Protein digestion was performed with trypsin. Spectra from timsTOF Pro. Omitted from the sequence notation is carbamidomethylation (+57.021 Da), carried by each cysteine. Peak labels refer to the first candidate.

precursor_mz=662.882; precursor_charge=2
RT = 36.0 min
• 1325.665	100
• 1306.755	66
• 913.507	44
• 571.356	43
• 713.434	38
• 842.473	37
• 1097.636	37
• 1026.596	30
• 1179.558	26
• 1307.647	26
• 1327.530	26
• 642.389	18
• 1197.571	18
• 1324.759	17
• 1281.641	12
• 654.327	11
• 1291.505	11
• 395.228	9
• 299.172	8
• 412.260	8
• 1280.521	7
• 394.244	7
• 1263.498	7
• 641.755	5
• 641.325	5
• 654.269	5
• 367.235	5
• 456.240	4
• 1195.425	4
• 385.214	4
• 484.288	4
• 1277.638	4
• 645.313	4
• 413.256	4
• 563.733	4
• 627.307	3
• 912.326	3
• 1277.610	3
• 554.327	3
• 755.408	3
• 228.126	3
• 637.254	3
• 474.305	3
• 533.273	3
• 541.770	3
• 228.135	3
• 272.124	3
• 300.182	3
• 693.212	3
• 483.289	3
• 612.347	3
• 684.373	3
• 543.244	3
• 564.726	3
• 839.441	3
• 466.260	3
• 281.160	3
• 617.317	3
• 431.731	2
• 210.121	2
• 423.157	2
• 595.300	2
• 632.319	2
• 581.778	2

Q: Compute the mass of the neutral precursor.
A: Mass (neutral) 1323.749 Da, computed as (m/z − 1.00728) × 2.

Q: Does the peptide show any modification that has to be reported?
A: The answer is no.

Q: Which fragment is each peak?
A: 210.121 = b2-H2O, 228.135 = b2, 272.124 = int(AEA), 281.160 = b3-H2O, 299.172 = b3, 394.244 = b4-H2O, 395.228 = b4-NH3, 412.260 = b4, 466.260 = b5-NH3, 474.305 = y4, 483.289 = b5, 554.327 = y5-NH3, 571.356 = y5, 595.300 = b6-NH3, 612.347 = b6, 642.389 = y6, 713.434 = y7, 842.473 = y8, 913.507 = y9, 1026.596 = y10, 1097.636 = y11, 1324.759 = precursor

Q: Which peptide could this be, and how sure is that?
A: QVALAEAAPVSLR, probability 0.99

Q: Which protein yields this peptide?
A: Glycosyltransferase hfsG (hfsG, A0A0H3C998), residues 281 to 293.